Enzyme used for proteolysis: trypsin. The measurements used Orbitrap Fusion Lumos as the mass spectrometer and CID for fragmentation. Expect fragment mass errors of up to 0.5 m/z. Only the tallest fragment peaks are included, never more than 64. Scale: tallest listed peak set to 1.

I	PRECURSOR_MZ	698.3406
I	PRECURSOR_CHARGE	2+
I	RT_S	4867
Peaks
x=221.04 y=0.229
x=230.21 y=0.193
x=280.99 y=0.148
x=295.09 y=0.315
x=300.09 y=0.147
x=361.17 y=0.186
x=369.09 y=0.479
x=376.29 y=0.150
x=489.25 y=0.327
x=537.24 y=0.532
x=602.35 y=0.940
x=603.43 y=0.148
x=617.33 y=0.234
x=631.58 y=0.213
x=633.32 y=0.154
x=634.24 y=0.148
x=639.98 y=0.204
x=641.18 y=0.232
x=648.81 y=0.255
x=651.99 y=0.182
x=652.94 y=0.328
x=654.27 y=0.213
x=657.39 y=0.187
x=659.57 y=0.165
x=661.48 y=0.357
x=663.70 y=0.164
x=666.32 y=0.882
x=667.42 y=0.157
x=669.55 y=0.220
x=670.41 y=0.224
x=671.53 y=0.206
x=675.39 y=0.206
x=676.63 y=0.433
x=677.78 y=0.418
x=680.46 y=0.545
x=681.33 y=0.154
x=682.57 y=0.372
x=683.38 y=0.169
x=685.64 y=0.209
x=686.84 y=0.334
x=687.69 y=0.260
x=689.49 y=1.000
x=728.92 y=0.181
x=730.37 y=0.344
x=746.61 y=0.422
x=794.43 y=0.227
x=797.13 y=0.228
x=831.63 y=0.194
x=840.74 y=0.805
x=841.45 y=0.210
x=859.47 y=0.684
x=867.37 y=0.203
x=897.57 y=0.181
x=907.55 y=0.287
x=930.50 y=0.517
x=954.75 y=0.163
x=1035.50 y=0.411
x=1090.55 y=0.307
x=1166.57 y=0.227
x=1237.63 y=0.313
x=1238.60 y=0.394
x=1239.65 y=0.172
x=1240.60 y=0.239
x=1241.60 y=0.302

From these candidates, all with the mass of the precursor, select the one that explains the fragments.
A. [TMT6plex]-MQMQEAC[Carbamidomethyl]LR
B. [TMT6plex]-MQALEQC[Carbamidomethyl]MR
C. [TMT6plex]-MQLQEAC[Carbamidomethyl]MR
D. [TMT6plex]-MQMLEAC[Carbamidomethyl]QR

Option C.

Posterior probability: 99%
Peaks accounted for: 537.24 -> y4+, 666.32 -> y5+, 794.43 -> y6+, 907.55 -> y7+, 1035.50 -> y8+, 361.17 -> b1+, 489.25 -> b2+, 602.35 -> b3+, 730.37 -> b4+, 859.47 -> b5+, 930.50 -> b6+, 1090.55 -> b7+, 841.45 -> b5-H2O+, 689.49 -> p-H2O++, 603.43 -> b3+ 13C, 667.42 -> y5+ 13C